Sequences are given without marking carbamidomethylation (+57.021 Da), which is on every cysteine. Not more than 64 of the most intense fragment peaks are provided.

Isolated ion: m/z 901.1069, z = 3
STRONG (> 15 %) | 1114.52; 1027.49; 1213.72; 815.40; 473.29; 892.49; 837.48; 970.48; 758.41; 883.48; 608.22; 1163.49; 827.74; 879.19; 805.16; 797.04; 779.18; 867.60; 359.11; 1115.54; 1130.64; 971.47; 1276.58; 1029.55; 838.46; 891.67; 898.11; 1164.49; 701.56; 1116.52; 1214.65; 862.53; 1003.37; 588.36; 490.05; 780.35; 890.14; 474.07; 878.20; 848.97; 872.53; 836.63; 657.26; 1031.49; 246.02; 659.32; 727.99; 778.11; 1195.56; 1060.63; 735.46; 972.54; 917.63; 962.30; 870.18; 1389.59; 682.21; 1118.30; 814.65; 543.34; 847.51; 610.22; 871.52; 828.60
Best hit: NMITGAAQM(+15.99)DGGILVVSGPDGPMPQTK
Certainty: 95%
Runners-up: none in contention
Modifications: oxidation on M9; Chemical formula: C113H189N31O39S3; Monoisotopic mass: 2700.2921 Da; Bonds covered: 14 of 26; Order not fixed by the main ion series: N1-M2, T4-A6, Q8-G12, P19-D20, P22-M23, P24-K27
Marked peaks:
- b2, 246.02
- b3, 359.11
- y4, 473.29
- b6, 588.36
- y13++, 657.26
- b7, 659.32
- y6, 701.56
- y7, 758.41
- y9, 970.48
- y9 isotope, 971.47
- y10, 1027.49
- b10-H2O, 1031.49
- y11, 1114.52
- y11 isotope, 1115.54
- b12, 1163.49
- b12 isotope, 1164.49
- y12-H2O, 1195.56
- y12, 1213.72
- y12 isotope, 1214.65
- b13, 1276.58
- b14, 1389.59

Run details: organism=Arabidopsis thaliana. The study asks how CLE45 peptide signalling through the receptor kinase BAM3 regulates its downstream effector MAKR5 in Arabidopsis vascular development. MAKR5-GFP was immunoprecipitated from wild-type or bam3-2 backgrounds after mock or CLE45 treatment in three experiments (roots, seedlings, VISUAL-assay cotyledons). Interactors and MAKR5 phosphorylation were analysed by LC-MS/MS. Conditions of this sample: treatment: CLE45 peptide; material: roots; dose: 20 nM; time: 3 h treatment; extract: anti-GFP immunoprecipitate, gel lane 15-250 kDa. The digestion used trypsin. Instrument = Orbitrap Fusion. Fragment masses are of low resolution, good to about 0.5 m/z.